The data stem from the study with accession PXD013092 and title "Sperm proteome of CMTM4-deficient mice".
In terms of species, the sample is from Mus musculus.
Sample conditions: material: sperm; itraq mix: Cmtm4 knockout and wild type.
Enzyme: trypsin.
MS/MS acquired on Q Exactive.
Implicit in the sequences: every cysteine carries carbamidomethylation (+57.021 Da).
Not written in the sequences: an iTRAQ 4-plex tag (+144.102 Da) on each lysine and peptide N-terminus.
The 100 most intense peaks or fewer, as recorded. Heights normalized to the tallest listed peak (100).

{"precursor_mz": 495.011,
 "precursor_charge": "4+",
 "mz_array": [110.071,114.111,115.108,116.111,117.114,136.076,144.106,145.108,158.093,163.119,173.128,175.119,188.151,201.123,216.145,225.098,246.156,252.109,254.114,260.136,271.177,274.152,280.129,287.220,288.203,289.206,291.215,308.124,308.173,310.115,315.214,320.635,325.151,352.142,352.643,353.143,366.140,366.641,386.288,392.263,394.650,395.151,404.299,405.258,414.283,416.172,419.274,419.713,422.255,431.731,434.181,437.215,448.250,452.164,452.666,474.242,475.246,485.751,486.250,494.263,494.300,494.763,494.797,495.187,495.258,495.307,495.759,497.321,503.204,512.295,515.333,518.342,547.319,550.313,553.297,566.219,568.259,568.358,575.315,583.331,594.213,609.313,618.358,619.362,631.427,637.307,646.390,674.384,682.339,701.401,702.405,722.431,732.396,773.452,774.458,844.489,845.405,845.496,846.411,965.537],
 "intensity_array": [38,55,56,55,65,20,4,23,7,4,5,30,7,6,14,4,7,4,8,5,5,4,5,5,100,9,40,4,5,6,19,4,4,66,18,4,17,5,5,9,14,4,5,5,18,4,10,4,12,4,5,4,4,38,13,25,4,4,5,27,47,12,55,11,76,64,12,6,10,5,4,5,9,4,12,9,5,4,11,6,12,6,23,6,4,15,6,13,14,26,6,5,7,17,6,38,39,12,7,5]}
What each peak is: y1 +K at 291.215, y2 +T at 392.263, y4 +PE at 618.358, y5 +N at 732.396, b1 +A at 216.145, b4 +SGN at 474.242, b5 +Y at 637.307, a1 at 188.151, a5 at 609.313, imm(H) at 110.071, imm(Y) at 136.076, tag ion at 145.108, reporter at 114.111, reporter at 115.108, reporter at 116.111, reporter at 117.114, b4 isotope at 475.246, y4 isotope at 619.362
Putative peptide: ASGNYATVISHNPETK
Conf.: 0.99
Monoisotopic mass: 1976.0207 Da
Bonds covered: 7 of 15
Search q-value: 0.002
Measured neutral mass: 1976.015 Da
Residues whose order the peaks leave open: S2-N4, A6-H11, P13-E14